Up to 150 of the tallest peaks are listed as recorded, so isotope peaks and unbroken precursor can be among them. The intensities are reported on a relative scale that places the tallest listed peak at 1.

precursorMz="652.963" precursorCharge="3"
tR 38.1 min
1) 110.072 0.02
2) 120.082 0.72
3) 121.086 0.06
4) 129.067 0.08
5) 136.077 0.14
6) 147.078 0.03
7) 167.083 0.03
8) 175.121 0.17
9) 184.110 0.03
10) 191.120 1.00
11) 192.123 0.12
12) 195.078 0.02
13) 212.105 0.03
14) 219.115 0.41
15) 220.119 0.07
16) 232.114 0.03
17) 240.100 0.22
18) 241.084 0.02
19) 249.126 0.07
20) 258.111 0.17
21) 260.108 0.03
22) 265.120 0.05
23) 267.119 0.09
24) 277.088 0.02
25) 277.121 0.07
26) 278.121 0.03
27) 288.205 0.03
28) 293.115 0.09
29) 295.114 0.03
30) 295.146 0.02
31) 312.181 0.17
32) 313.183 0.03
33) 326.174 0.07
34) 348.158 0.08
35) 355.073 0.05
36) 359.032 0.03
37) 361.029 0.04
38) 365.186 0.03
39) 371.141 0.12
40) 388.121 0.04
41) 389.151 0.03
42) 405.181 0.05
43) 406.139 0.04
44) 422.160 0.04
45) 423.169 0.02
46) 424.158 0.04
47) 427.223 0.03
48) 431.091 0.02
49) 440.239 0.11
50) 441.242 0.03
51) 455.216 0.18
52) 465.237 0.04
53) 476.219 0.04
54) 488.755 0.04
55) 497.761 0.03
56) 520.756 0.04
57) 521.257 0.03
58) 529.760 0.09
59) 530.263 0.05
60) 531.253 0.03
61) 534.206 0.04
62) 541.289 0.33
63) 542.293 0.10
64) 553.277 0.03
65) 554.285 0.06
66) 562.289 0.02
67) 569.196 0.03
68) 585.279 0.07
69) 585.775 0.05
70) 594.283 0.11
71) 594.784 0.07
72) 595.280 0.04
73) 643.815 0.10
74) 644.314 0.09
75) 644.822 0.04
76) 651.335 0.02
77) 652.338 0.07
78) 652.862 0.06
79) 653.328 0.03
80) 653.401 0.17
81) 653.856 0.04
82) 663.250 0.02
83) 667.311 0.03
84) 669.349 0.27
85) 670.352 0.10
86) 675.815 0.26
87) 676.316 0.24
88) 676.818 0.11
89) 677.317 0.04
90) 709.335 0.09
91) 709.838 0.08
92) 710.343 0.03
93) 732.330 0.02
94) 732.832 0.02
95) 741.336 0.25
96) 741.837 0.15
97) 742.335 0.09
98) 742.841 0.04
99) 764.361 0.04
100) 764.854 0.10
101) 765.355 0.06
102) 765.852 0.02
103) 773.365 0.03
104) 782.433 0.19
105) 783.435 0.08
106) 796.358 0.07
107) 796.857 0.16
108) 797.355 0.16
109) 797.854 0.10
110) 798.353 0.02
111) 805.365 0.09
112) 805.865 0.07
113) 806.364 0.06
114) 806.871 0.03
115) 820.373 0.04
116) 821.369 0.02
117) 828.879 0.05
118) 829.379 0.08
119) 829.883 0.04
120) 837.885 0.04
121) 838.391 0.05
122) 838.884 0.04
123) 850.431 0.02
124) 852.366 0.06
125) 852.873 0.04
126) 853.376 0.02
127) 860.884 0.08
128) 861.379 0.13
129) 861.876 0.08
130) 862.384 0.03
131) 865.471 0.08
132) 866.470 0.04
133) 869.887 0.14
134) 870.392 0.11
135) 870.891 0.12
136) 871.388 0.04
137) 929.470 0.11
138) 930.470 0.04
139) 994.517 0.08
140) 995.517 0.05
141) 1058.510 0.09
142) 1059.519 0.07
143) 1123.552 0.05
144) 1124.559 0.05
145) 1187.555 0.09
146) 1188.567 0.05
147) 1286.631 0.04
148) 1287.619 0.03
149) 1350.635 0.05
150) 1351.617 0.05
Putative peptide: AFEQMYEEM[Oxidation]LQTQHR
Probability: 0.99
Chemical formula: C83H125N23O28S2 | Theoretical neutral mass: 1955.8506 Da | Explained intensity: 82% | Backbone bonds with an ion: 13 of 14 | Source protein: ATP-binding cassette sub-family B member 5 (ABCB5, Q2M3G0) | Protein positions: 895-909 | Organism: Homo sapiens
Peak assignments: 110.072 -> imm. H; 120.082 -> imm. F; 121.086 -> imm. F M+1; 136.077 -> imm. Y; 175.121 -> y1; 191.120 -> a2; 192.123 -> a2 M+1; 219.115 -> b2; 220.119 -> b2 M+1; 232.114 -> QM-CO internal; 240.100 -> EQ-H2O internal; 249.126 -> FE-CO internal; 258.111 -> EQ internal; 260.108 -> QM internal; 265.120 -> YE-CO internal; 267.119 -> MY-CO internal; 277.088 -> EM[Oxidation] internal; 277.121 -> FE internal; 293.115 -> YE internal; 295.114 -> MY internal; 312.181 -> y2; 313.183 -> y2 M+1; 326.174 -> y5-H2O^2+; 348.158 -> b3; 371.141 -> EQM-H2O internal; 389.151 -> EQM internal; 405.181 -> FEQ internal; 422.160 -> YEE internal; 424.158 -> MYE internal; 440.239 -> y3; 441.242 -> y3 M+1; 465.237 -> y7^2+; 476.219 -> b4; 497.761 -> y8-CH4SO^2+; 520.756 -> y8-H2O^2+; 521.257 -> y8-H2O^2+ M+1; 529.760 -> y8^2+; 530.263 -> y8^2+ M+1; 541.289 -> y4; 542.293 -> y4 M+1; 569.196 -> YEEM[Oxidation] internal; 585.279 -> y9-H2O^2+; 585.775 -> y9-H2O^2+ M+1; 594.283 -> y9^2+; 594.784 -> y9^2+ M+1; 595.280 -> y9^2+ M+2; 643.815 -> y10-CH4SO^2+; 644.314 -> y10-CH4SO^2+ M+1; 644.822 -> y10-CH4SO^2+ M+2; 651.335 -> y5-H2O; 669.349 -> y5; 670.352 -> y5 M+1; 675.815 -> y10^2+; 676.316 -> y10^2+ M+1; 676.818 -> y10^2+ M+2; 677.317 -> y10^2+ M+3; 709.335 -> y11-CH4SO^2+; 709.838 -> y11-CH4SO^2+ M+1; 710.343 -> y11-CH4SO^2+ M+2; 732.330 -> y11-H2O^2+; 732.832 -> y11-H2O^2+ M+1; 741.336 -> y11^2+; 741.837 -> y11^2+ M+1; 742.335 -> y11^2+ M+2; 742.841 -> y11^2+ M+3; 773.365 -> y12-CH4SO^2+; 782.433 -> y6; 783.435 -> y6 M+1; 796.358 -> y12-H2O^2+; 796.857 -> y12-NH3^2+; 797.355 -> y12-NH3^2+ M+1; 797.854 -> y12-NH3^2+ M+2; 798.353 -> y12-NH3^2+ M+3; 805.365 -> y12^2+; 805.865 -> y12^2+ M+1; 806.364 -> y12^2+ M+2; 806.871 -> y12^2+ M+3; 837.885 -> y13-CH4SO^2+; 838.391 -> y13-CH4SO^2+ M+1; 860.884 -> y13-H2O^2+; 861.379 -> y13-NH3^2+; 861.876 -> y13-NH3^2+ M+1; 862.384 -> y13-NH3^2+ M+2; 865.471 -> y7-CH4SO; 866.470 -> y7-CH4SO M+1; 869.887 -> y13^2+; 870.392 -> y13^2+ M+1; 870.891 -> y13^2+ M+2; 871.388 -> y13^2+ M+3; 929.470 -> y7; 930.470 -> y7 M+1; 994.517 -> y8-CH4SO; 995.517 -> y8-CH4SO M+1; 1058.510 -> y8; 1059.519 -> y8 M+1; 1123.552 -> y9-CH4SO; 1124.559 -> y9-CH4SO M+1; 1187.555 -> y9; 1188.567 -> y9 M+1; 1286.631 -> y10-CH4SO

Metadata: The sample material stems from Homo sapiens. Digestion was done with trypsin. Fragmentation was carried out by HCD.